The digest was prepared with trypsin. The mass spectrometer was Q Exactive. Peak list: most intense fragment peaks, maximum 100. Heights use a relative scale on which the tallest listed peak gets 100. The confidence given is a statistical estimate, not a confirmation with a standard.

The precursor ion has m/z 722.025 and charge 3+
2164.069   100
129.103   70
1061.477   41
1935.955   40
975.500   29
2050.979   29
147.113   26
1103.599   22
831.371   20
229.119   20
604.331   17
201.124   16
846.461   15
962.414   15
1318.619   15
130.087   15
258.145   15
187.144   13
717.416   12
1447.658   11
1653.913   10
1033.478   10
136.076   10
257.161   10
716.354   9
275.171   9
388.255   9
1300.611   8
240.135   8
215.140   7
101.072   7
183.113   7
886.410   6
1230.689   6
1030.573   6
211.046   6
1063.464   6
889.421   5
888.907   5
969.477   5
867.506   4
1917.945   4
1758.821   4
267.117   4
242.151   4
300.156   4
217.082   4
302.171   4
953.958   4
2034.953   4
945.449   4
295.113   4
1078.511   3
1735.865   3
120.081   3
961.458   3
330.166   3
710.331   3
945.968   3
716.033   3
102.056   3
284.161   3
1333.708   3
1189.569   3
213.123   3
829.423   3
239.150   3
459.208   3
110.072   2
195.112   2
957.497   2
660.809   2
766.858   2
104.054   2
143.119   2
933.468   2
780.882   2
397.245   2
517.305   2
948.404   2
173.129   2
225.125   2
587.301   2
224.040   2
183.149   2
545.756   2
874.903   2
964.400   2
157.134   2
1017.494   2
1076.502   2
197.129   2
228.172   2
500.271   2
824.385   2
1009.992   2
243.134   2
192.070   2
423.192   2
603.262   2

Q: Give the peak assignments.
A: 147.11 [y1] | 275.17 [y2] | 388.26 [y3] | 517.31 [y4] | 604.33 [y5] | 717.42 [y6] | 846.46 [y7] | 975.50 [y8] | 1103.60 [y9] | 1333.71 [y11] | 1735.87 [y14] | 1935.96 [y16] | 2050.98 [y17] | 229.12 [b2] | 300.16 [b3] | 716.35 [b6] | 831.37 [b7] | 962.41 [b8] | 1061.48 [b9] | 1189.57 [b10] | 1318.62 [b11] | 1447.66 [b12] | 780.88 [b13^2] | 824.39 [b14^2] | 888.91 [b15^2] | 945.45 [b16^2] | 129.10 [y1-H2O] | 130.09 [y1-NH3] | 257.16 [y2-H2O] | 258.15 [y2-NH3] | 500.27 [y4-NH3] | 587.30 [y5-NH3] | 829.42 [y7-NH3] | 957.50 [y8-H2O] | 1917.95 [y16-H2O] | 1017.49 [y17-NH3^2] | 1300.61 [b11-H2O] | 1758.82 [b15-H2O] | 201.12 [a2] | 1033.48 [a9] | 716.03 [prec-H2O^3] | 2164.07 [prec] | 215.14 [int. EI-CO] | 217.08 [int. SE] | 225.13 [int. EI-H2O] | 228.17 [int. VK] | 242.15 [int. LQ] | 243.13 [int. EI] | 330.17 [int. EIS] | 459.21 [int. EEIS] | 101.07 [immonium Q] | 102.06 [immonium E] | 104.05 [immonium M]

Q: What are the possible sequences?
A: LDAEMRDMVKEEISELQK
Estimated probability: 99%